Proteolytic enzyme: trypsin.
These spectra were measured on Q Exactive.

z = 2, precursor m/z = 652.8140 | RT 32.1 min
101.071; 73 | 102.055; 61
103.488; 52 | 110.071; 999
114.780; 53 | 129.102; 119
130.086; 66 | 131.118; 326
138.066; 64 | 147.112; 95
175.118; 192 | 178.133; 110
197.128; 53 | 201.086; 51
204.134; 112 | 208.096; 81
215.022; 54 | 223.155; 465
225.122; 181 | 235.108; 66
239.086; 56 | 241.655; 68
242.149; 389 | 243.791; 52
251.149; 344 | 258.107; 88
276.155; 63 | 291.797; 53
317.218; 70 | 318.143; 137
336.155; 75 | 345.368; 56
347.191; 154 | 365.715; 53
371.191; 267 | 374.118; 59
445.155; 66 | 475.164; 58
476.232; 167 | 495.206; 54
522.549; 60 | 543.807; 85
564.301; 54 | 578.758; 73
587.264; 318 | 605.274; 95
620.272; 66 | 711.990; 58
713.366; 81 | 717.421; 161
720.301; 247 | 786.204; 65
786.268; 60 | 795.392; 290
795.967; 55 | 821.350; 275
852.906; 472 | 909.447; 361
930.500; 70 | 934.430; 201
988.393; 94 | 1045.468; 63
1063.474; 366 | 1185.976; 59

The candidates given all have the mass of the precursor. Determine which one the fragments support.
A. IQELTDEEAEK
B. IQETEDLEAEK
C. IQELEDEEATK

A: IQELTDEEAEK. Matched b and y ion counts: 11 for A, 8 for B and 6 for C.

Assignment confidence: firm, 99%
Annotated peaks: b(2) at 242.15; y(9) at 1063.47; y(5)-H2O at 587.26; y(7) at 821.35; b(3) at 371.19; y(6) at 720.30; y(8) at 934.43; b(2)-NH3 at 225.12; y(4) at 476.23; y(3) at 347.19; y(1)-H2O at 129.10; y(5) at 605.27; y(1) at 147.11; immonium Q at 101.07; internal-DEEA at 445.16; y(1)-NH3 at 130.09; y(2) at 276.16; y(9)-H2O at 1045.47; immonium E at 102.06; internal-DEE at 374.12; internal-TDEE at 475.16